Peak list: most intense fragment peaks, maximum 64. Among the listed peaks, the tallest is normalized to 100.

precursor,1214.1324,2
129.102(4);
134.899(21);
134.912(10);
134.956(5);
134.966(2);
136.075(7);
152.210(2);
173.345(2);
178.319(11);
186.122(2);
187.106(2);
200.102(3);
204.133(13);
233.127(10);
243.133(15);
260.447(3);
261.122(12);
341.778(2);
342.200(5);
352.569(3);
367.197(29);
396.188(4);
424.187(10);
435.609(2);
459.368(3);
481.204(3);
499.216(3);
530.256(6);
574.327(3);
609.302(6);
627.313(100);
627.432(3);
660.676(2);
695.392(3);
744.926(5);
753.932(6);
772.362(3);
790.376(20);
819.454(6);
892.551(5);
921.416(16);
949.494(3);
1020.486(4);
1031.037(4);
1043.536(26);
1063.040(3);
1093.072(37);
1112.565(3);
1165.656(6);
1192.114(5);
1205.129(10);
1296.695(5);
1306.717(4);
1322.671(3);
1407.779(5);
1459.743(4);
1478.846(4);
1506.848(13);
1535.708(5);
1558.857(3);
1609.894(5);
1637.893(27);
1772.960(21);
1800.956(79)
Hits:
  LEVPIAIRPTSETVMYPYYGK (99%)
Theoretical neutral mass: 2426.2556 Da | Neutral mass: 2426.250 Da | Termini: one end was not made by the enzyme
Ions assigned: 129.10 y1-H2O, 136.08 Imm-Y, 186.12 y2-H2O, 187.11 y2-NH3, 204.13 y2, 233.13 internal YP-CO, 243.13 b2, 261.12 internal YP, 342.20 b3, 367.20 y3, 424.19 internal YPY, 481.20 internal PYYG, 530.26 y4, 627.31 y5, 695.39 b13-H2O++, 744.93 b14-H2O++, 753.93 b14++, 790.38 y6, 819.45 b15++, 892.55 b8, 921.42 y7, 949.49 b17++, 1020.49 y8, 1031.04 b18++, 1043.54 y18++, 1093.07 y19++, 1112.57 b19++, 1205.13 p-H2O++, 1306.72 b12, 1407.78 b13, 1478.85 a14, 1506.85 b14, 1535.71 y13, 1609.89 a15, 1637.89 b15, 1772.96 a16, 1800.96 b16

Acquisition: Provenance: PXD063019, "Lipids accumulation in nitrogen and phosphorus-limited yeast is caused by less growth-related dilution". Organisms in this study: Yarrowia lipolytica and Rhodotorula toruloides. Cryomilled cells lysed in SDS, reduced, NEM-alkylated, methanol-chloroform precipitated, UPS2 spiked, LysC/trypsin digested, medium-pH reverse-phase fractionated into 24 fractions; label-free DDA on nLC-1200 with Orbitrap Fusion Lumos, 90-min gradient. Conditions of this sample: strain: IFO0880; material: cells; method: label-free data-dependent acquisition, Orbitrap Fusion Lumos. Proteins were subjected to digestion with trypsin. Note that fragmentation was by HCD.